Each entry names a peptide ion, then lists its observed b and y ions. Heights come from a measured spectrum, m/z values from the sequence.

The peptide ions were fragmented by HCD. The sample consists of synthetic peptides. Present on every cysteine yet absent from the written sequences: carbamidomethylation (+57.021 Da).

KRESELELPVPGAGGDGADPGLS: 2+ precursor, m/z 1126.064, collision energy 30
1. 219.134;5% y2
2. 373.208;85% y4
3. 488.235;7% y5
4. 630.321;6% b5
5. 743.405;5% b6
6. 788.342;3% y9
7. 818.420;3% b16 2+
8. 872.447;31% b7
9. 882.450;5% b18 2+
10. 939.963;57% b19 2+
11. 985.531;53% b8
12. 1017.000;10% b21 2+
13. 1070.475;62% y13
14. 1073.542;16% b22 2+
15. 1082.584;7% b9
16. 1181.652;100% b10
17. 1266.596;13% y15
18. 1278.705;4% b11
19. 1379.680;3% y16
20. 1406.764;5% b13

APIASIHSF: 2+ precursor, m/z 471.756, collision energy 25
1. 166.086;6% y1
2. 169.097;29% b2
3. 253.118;7% y2
4. 282.181;12% b3
5. 345.700;3% b7 2+
6. 353.218;7% b4
7. 387.711;4% y7 2+
8. 389.216;5% b8 2+
9. 390.177;11% y3
10. 436.237;100% y8 2+
11. 440.250;2% b5
12. 503.261;3% y4
13. 553.334;1% b6
14. 590.293;17% y5
15. 661.330;52% y6
16. 690.393;3% b7
17. 774.414;38% y7
18. 871.467;5% y8

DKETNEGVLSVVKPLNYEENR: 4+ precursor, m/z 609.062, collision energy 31
1. 175.119;6% y1
2. 244.129;5% b2
3. 289.162;7% y2
4. 294.635;2% b5 2+
5. 359.156;7% b6 2+
6. 387.667;9% b7 2+
7. 418.204;11% y3
8. 437.201;3% b8 2+
9. 474.219;3% b4
10. 517.749;17% y8 2+
11. 537.259;4% b10 2+
12. 547.247;8% y4
13. 575.312;3% b16 3+
14. 581.796;23% y9 2+
15. 588.262;3% b5
16. 631.330;30% y10 2+
17. 680.865;24% y11 2+
18. 710.310;10% y5
19. 724.381;100% y12 2+
20. 773.404;7% y20 3+
21. 774.326;32% b7
22. 780.923;44% y13 2+
23. 824.353;9% y6
24. 830.457;4% y14 2+
25. 862.465;10% b16 2+
26. 873.395;41% b8
27. 986.479;4% b9
28. 1034.490;67% y8
29. 1162.585;6% y9

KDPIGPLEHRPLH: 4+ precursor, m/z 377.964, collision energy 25
1. 156.077;36% y1
2. 171.095;1% b3 2+
3. 220.463;1% y5 3+
4. 227.637;2% b4 2+
5. 244.129;17% b2
6. 256.147;2% b5 2+
7. 261.661;2% y4 2+
8. 269.161;2% y2
9. 304.674;1% b6 2+
10. 330.190;26% y5 2+
11. 333.523;53% y8 3+
12. 341.182;48% b3
13. 352.530;16% y9 3+
14. 366.214;11% y3
15. 394.712;21% y6 2+
16. 414.231;2% b11 3+
17. 422.575;2% y11 3+
18. 451.254;56% y7 2+
19. 454.266;10% b4
20. 494.267;4% b9 2+
21. 499.780;64% y8 2+
22. 511.287;22% b5
23. 522.315;16% y4
24. 528.291;100% y9 2+
25. 584.833;2% y10 2+
26. 608.340;1% b6
27. 633.359;5% y11 2+
28. 659.374;28% y5
29. 721.424;1% b7
30. 788.416;19% y6
31. 901.500;12% y7